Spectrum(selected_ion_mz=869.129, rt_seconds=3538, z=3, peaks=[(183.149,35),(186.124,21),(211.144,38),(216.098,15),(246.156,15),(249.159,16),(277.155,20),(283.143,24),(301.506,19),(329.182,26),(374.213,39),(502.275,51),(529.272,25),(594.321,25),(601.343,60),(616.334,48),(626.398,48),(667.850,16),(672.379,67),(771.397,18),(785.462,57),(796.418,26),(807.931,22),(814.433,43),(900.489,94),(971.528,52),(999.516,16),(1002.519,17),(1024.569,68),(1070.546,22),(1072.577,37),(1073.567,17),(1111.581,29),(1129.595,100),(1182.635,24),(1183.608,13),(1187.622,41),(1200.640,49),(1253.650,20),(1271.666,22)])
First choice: (cam)-KTLTDPTPLYFAAGTADLAVQQAR [60%] or K(cam)TLTDPTPLYFAAGTADLAVQQAR [30%]
The peaks do not settle the modification site.
From protein: Heparin-binding hemagglutinin (OGH68_16720, A0ABY6I8D3) | Location: 9-32 | Species: Streptomyces peucetius | Precursor neutral mass: 2604.365 Da
Fragment matches (top candidate):
* 183.149 = int PL-CO
* 186.124 = b1
* 211.144 = int PL
* 246.156 = y2
* 249.159 = int LY-CO
* 277.155 = int LY
* 374.213 = y3
* 502.275 = y4
* 594.321 = b10^2
* 601.343 = y5
* 616.334 = b5
* 667.850 = b11^2
* 672.379 = y6
* 785.462 = y7
* 796.418 = b7-H2O
* 814.433 = b7
* 900.489 = y8
* 971.528 = y9
* 1024.569 = b9
* 1072.577 = y10
* 1111.581 = y11-H2O
* 1129.595 = y11
* 1182.635 = y12-H2O
* 1183.608 = y12-NH3
* 1187.622 = b10
* 1200.640 = y12
* 1253.650 = y13-H2O
* 1271.666 = y13

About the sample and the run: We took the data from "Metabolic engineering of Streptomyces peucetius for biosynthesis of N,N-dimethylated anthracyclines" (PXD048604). The sample was taken from Streptomyces peucetius subsp. caesius. Proteolysis: trypsin. Acquisition details: instrument Q Exactive HF, fragmentation HCD.